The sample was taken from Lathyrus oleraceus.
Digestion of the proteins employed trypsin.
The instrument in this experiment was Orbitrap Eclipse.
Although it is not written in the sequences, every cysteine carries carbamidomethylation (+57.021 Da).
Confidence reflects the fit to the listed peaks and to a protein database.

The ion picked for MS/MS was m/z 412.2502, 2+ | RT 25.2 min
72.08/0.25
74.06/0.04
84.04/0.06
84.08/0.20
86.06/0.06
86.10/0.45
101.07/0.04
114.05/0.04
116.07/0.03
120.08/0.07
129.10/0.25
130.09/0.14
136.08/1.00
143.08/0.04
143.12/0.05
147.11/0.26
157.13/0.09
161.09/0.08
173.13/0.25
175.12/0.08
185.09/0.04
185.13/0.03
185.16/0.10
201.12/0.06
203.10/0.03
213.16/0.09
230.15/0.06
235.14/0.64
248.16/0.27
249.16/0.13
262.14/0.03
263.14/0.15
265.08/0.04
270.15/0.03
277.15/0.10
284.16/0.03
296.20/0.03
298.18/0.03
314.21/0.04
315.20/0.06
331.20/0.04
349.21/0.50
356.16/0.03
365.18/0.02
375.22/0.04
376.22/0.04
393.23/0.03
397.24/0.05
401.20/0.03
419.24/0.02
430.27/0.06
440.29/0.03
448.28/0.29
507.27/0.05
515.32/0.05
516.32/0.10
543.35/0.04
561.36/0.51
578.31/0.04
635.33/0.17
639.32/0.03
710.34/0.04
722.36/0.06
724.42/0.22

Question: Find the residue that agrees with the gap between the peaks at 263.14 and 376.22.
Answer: The distance between the peaks is 113.08, which fits the residue mass of leucine or isoleucine (L/I), 113.08.

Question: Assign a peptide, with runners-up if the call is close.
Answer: VYIVTTK (0.99)

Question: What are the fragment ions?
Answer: 147.11: y(1) +K, 248.16: y(2) +T, 349.21: y(3) +T, 448.28: y(4) +V, 561.36: y(5) +I, 724.42: y(6) +Y, 263.14: b(2) +VY, 376.22: b(3) +I, 129.10: y(1)-H2O, 130.09: y(1)-NH3, 230.15: y(2)-H2O, 331.20: y(3)-H2O, 430.27: y(4)-H2O, 543.35: y(5)-H2O, 235.14: a(2), 173.13: internal VT-CO, 185.09: internal TT-H2O, 185.16: internal IV-CO, 201.12: internal VT, 203.10: internal TT, 213.16: internal IV, 249.16: internal YI-CO, 277.15: internal YI, 296.20: internal IVT-H2O, 314.21: internal IVT, 72.08: Imm-V, 74.06: Imm-T, 84.08: Imm-K-NH3, 86.10: Imm-L/I, 136.08: Imm-Y